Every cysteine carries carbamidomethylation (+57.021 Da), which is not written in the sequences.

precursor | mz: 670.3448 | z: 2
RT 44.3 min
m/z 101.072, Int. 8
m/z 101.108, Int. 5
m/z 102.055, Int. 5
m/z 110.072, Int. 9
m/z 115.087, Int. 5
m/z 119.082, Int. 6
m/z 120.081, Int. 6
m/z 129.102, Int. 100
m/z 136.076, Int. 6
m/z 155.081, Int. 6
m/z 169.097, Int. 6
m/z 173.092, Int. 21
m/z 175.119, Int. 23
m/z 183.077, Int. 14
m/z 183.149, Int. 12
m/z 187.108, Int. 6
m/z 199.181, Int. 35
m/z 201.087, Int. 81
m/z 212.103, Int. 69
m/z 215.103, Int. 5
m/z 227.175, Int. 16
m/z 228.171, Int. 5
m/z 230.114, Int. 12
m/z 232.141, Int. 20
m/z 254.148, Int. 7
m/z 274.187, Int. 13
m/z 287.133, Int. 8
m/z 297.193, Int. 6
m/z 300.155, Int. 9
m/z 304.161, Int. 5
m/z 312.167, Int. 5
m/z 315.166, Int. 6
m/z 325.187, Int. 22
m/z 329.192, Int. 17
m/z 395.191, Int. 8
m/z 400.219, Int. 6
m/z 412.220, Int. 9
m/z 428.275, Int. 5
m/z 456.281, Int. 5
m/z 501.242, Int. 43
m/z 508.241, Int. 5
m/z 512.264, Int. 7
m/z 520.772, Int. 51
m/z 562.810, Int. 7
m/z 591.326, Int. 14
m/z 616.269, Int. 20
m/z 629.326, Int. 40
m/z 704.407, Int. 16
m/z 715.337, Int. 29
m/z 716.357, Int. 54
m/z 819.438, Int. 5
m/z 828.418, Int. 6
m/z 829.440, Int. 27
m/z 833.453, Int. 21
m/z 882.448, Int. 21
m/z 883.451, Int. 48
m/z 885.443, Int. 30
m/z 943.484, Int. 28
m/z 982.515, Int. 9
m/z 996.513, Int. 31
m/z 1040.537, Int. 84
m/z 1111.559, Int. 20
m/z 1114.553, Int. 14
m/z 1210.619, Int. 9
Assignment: EAVPNISPEEVR
Chance of being right: 99%
Other contenders: n/a
Elemental formula: C57H94N16O21; Theoretical neutral mass: 1338.6779 Da; Precursor error: -2.2 ppm; Backbone bonds with an ion: 8 of 11; Taxon: Myxococcus xanthus
Ion assignments:
m/z 101.072, Int. 8 = n/a
m/z 101.108, Int. 5 = n/a
m/z 102.055, Int. 5 = a1
m/z 110.072, Int. 9 = n/a
m/z 115.087, Int. 5 = n/a
m/z 119.082, Int. 6 = n/a
m/z 120.081, Int. 6 = n/a
m/z 129.102, Int. 100 = n/a
m/z 136.076, Int. 6 = n/a
m/z 155.081, Int. 6 = n/a
m/z 169.097, Int. 6 = n/a
m/z 173.092, Int. 21 = a2
m/z 175.119, Int. 23 = y1
m/z 183.077, Int. 14 = b2-H2O
m/z 183.149, Int. 12 = n/a
m/z 187.108, Int. 6 = n/a
m/z 199.181, Int. 35 = n/a
m/z 201.087, Int. 81 = b2
m/z 212.103, Int. 69 = n/a
m/z 215.103, Int. 5 = n/a
m/z 227.175, Int. 16 = n/a
m/z 228.171, Int. 5 = n/a
m/z 230.114, Int. 12 = n/a
m/z 232.141, Int. 20 = n/a
m/z 254.148, Int. 7 = n/a
m/z 274.187, Int. 13 = y2
m/z 287.133, Int. 8 = n/a
m/z 297.193, Int. 6 = n/a
m/z 300.155, Int. 9 = b3
m/z 304.161, Int. 5 = n/a
m/z 312.167, Int. 5 = n/a
m/z 315.166, Int. 6 = internal-NIS
m/z 325.187, Int. 22 = internal-PNI
m/z 329.192, Int. 17 = n/a
m/z 395.191, Int. 8 = n/a
m/z 400.219, Int. 6 = n/a
m/z 412.220, Int. 9 = internal-PNIS
m/z 428.275, Int. 5 = n/a
m/z 456.281, Int. 5 = n/a
m/z 501.242, Int. 43 = n/a
m/z 508.241, Int. 5 = n/a
m/z 512.264, Int. 7 = y9-NH3²⁺
m/z 520.772, Int. 51 = y9²⁺
m/z 562.810, Int. 7 = n/a
m/z 591.326, Int. 14 = n/a
m/z 616.269, Int. 20 = n/a
m/z 629.326, Int. 40 = y5
m/z 704.407, Int. 16 = n/a
m/z 715.337, Int. 29 = n/a
m/z 716.357, Int. 54 = y6
m/z 819.438, Int. 5 = n/a
m/z 828.418, Int. 6 = n/a
m/z 829.440, Int. 27 = y7
m/z 833.453, Int. 21 = n/a
m/z 882.448, Int. 21 = n/a
m/z 883.451, Int. 48 = n/a
m/z 885.443, Int. 30 = n/a
m/z 943.484, Int. 28 = y8
m/z 982.515, Int. 9 = n/a
m/z 996.513, Int. 31 = n/a
m/z 1040.537, Int. 84 = y9
m/z 1111.559, Int. 20 = n/a
m/z 1114.553, Int. 14 = n/a
m/z 1210.619, Int. 9 = n/a

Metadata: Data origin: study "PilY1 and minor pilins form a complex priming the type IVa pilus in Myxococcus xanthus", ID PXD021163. In terms of species, the sample is from Myxococcus xanthus DK 1622. Recorded for this sample: strain: DK1622 derivative. The proteins underwent trypsin digestion. Note that the instrument was Q Exactive.